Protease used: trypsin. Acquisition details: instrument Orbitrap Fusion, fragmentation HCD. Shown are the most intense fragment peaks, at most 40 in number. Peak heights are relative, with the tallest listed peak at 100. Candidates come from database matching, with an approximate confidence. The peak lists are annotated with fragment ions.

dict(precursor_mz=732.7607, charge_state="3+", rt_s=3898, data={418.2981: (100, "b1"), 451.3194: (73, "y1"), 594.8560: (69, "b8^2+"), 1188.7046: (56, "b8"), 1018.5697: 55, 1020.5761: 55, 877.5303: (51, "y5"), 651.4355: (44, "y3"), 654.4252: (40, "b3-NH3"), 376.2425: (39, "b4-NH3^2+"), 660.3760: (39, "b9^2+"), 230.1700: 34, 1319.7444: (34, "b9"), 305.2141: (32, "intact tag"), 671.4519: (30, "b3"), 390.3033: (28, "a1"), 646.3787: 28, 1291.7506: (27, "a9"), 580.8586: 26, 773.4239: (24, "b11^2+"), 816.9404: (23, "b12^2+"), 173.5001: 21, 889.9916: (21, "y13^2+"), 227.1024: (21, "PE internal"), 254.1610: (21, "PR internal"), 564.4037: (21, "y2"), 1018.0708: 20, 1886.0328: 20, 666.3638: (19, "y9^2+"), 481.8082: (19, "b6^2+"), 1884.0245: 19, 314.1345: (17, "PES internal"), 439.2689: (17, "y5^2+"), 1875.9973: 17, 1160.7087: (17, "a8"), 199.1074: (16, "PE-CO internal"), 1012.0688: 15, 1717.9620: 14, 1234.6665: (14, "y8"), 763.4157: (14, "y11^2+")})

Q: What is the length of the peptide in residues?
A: It contains 14 residues.

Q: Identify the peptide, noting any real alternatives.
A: {"(+304.21)-LPRPPPPEMPESLK(+304.21)": "99%"}

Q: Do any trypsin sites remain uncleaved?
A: No missed cleavages.

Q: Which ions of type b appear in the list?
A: b1, b3, b6, b8, b9, b11 and b12.

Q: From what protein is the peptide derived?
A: Solute carrier family 25 member 3 (Slc25a3, P16036), residues 336 to 349.

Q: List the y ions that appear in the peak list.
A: y1, y2, y3, y5, y8, y9, y11 and y13.